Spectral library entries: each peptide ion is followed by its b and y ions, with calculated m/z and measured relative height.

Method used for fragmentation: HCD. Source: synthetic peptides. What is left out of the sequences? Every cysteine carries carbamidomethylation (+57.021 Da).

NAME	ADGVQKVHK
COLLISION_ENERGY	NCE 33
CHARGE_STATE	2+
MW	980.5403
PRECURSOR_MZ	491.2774
Masse 147.113, Int. 96.0 [y1]
Masse 187.071, Int. 61.0 [b2]
Masse 244.093, Int. 98.0 [b3]
Masse 284.172, Int. 91.0 [y2]
Masse 320.200, Int. 7.0 [y5²⁺]
Masse 343.161, Int. 17.0 [b4]
Masse 369.735, Int. 12.0 [y6²⁺]
Masse 383.240, Int. 46.0 [y3]
Masse 398.245, Int. 75.0 [y7²⁺]
Masse 418.225, Int. 7.0 [b8²⁺]
Masse 455.759, Int. 54.0 [y8²⁺]
Masse 471.220, Int. 11.0 [b5]
Masse 511.335, Int. 40.0 [y4]
Masse 639.394, Int. 100.0 [y5]
Masse 698.383, Int. 35.0 [b7]
Masse 738.462, Int. 10.0 [y6]
Masse 795.484, Int. 50.0 [y7]
Masse 835.442, Int. 20.0 [b8]
Masse 910.510, Int. 10.0 [y8]

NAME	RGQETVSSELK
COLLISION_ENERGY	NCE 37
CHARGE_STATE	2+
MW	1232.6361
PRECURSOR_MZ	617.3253
Masse 147.113, Int. 46.0 [y1]
Masse 214.130, Int. 1.0 [b2]
Masse 260.197, Int. 37.0 [y2]
Masse 286.643, Int. 4.0 [b5²⁺]
Masse 336.177, Int. 2.0 [b6²⁺]
Masse 342.188, Int. 2.0 [b3]
Masse 379.693, Int. 5.0 [b7²⁺]
Masse 389.239, Int. 1.0 [y3]
Masse 471.231, Int. 8.0 [b4]
Masse 476.271, Int. 4.0 [y4]
Masse 563.304, Int. 6.0 [y5]
Masse 572.279, Int. 16.0 [b5]
Masse 662.372, Int. 1.0 [y6]
Masse 671.347, Int. 18.0 [b6]
Masse 758.379, Int. 13.0 [b7]
Masse 763.420, Int. 1.0 [y7]
Masse 845.411, Int. 22.0 [b8]
Masse 974.454, Int. 100.0 [b9]
Masse 1077.542, Int. 1.0 [y10]
Masse 1087.538, Int. 15.0 [b10]

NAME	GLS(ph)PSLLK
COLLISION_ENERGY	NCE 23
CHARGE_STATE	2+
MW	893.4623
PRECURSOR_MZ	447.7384
Masse 147.113, Int. 23.0 [y1]
Masse 171.113, Int. 42.0 [b2]
Masse 260.197, Int. 11.0 [y2]
Masse 279.186, Int. 2.0 [y5²⁺]
Masse 338.111, Int. 35.0 [b3]
Masse 362.686, Int. 3.0 [y6²⁺]
Masse 373.281, Int. 4.0 [y3]
Masse 419.228, Int. 12.0 [y7²⁺]
Masse 460.313, Int. 7.0 [y4]
Masse 557.366, Int. 82.0 [y5]
Masse 724.364, Int. 100.0 [y6]